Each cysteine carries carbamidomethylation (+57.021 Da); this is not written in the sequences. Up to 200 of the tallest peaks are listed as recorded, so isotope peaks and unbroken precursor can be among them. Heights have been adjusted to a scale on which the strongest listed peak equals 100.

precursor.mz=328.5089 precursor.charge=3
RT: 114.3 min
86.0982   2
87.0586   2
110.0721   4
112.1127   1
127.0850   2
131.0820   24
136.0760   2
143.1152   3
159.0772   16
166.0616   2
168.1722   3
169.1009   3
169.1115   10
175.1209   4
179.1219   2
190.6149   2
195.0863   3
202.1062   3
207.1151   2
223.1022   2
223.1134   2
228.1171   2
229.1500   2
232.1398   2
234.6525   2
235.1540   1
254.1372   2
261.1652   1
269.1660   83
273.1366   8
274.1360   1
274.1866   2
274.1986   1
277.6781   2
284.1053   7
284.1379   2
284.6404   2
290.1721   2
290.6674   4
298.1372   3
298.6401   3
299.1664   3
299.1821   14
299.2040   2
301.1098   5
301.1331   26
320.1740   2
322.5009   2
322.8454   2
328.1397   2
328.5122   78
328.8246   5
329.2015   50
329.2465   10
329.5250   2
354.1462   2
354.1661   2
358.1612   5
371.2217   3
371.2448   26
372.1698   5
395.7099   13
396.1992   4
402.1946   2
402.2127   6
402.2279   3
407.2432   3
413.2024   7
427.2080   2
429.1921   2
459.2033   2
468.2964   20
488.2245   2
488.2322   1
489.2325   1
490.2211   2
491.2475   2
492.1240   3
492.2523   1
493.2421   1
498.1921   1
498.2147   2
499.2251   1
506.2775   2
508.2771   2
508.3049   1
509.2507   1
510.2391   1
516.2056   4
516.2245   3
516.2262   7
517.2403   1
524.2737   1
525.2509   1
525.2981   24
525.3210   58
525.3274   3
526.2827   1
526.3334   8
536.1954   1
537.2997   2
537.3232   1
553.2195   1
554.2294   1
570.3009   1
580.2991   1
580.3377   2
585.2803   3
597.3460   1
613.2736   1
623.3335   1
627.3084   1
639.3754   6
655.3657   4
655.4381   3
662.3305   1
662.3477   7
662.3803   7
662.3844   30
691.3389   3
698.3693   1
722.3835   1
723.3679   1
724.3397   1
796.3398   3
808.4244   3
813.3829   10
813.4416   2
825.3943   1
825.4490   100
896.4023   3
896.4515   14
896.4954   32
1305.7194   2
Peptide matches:
  SAYHGPPVR | very high
Modified residues: none
Formula: C44H66N14O12
Calculated monoisotopic mass: 982.4985 Da
Error: +6.5 ppm
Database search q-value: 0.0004
Measured neutral mass: 982.505 Da
Order not fixed by the main ion series: none
Fragment ions: y1 175.1209, y2 274.1866, y3 371.2448, y4 468.2964, y4 2+ 234.6525, y5 525.3210, y6 662.3803, y7 825.4490, y8 896.4954, b2 159.0772, b4 459.2033, b5 516.2245, b6 613.2736, y7-NH3 808.4244, b5-H2O 498.2147, b6-H2O 2+ 298.1372, b8-H2O 2+ 396.1992, a2 131.0820, a5 488.2322, a6 585.2803, precursor 3+ 328.5122, int. HG 195.0863, int. YH-CO 273.1366, int. YH 301.1331, int. AYH 372.1698, int. AYHG 429.1921, H immonium 110.0721, Y immonium 136.0760, int. YH-CO M+1 274.1360, b5-H2O M+1 499.2251, y5 M+1 526.3334

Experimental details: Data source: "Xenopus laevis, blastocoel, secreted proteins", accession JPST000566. The sample was sourced from Xenopus laevis. Cleavage enzyme: trypsin.